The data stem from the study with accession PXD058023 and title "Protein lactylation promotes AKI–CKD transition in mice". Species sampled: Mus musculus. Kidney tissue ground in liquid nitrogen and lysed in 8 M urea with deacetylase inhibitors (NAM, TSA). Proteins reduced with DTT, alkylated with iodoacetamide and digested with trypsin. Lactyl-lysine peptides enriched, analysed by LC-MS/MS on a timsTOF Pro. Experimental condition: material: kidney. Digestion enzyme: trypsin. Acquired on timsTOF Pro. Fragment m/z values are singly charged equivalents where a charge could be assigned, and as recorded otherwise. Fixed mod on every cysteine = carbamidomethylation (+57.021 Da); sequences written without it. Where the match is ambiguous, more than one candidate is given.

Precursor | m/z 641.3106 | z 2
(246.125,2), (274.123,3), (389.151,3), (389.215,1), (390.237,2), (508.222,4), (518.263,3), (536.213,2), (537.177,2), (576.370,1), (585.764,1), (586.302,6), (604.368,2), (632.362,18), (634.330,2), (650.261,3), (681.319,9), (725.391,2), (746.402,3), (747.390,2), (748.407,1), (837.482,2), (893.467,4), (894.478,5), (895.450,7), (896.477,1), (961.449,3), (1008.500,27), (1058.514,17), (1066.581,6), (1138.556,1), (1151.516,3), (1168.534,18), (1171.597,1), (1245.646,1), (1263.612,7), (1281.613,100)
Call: LCDFNPK[hydroxyisobutyryl]SSK
Match confidence: probable, 90%
Calculated mass: 1280.6071 Da | Share of listed intensity explained: 71% | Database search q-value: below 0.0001 | Residues whose order the peaks leave open: P6-K7, S8-K10
Fragment ions: 632.362 (y_5), 746.402 (y_6), 893.467 (y_7), 1008.500 (y_8), 1168.534 (y_9), 274.123 (b_2), 389.151 (b_3), 536.213 (b_4), 650.261 (b_5), 961.449 (b_7), 1151.516 (y_9-NH3), 246.125 (a_2), 508.222 (a_4), 1281.613 (prec), 537.177 (internal CDFN)